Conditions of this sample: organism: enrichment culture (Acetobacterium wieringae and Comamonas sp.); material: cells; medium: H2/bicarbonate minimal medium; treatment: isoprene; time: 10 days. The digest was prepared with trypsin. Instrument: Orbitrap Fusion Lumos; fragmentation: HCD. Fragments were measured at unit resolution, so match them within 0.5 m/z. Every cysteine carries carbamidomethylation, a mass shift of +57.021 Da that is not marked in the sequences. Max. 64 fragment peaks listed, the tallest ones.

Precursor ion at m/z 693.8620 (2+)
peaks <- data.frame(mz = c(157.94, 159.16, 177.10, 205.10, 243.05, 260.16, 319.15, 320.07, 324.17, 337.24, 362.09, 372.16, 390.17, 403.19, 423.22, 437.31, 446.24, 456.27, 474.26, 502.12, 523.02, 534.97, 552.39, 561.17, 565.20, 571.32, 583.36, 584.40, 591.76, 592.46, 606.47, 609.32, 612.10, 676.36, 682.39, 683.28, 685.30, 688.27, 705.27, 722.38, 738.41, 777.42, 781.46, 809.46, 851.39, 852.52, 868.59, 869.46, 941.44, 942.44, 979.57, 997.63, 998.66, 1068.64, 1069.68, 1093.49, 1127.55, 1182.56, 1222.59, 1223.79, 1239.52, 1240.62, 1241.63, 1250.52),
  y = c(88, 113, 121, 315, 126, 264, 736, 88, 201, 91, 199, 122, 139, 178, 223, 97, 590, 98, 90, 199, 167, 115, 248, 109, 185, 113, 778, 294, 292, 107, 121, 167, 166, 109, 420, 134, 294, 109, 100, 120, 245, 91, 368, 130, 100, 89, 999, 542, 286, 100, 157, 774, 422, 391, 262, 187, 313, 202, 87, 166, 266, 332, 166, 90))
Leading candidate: FGNAESVVHWLK
Confidence in the match: 0.99
Modified residues: none
Calculated mass: 1385.7092 Da
Mass error: +0.2 ppm
Cleavages seen: 11 of 11
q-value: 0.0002
Measured neutral mass: 1385.709 Da
Order not fixed by the main ion series: none
Peak identities:
m/z 159.16: imm W
m/z 177.10: a2
m/z 205.10: b2
m/z 260.16: y2
m/z 319.15: b3
m/z 362.09: a4
m/z 372.16: b4-18
m/z 390.17: b4
m/z 446.24: y3
m/z 502.12: b5-17
m/z 534.97: y9^2+
m/z 583.36: y4
m/z 584.40: y4 13C
m/z 682.39: y5
m/z 683.28: y5 13C
m/z 688.27: b7-17
m/z 705.27: b7
m/z 781.46: y6
m/z 868.59: y7
m/z 869.46: y7 13C
m/z 941.44: b9
m/z 942.44: b9 13C
m/z 979.57: y8-18
m/z 997.63: y8
m/z 998.66: y8 13C
m/z 1068.64: y9
m/z 1069.68: y9 13C
m/z 1127.55: b10
m/z 1182.56: y10
m/z 1222.59: b11-18 or y11-17
m/z 1239.52: y11
m/z 1240.62: b11
m/z 1241.63: b11 13C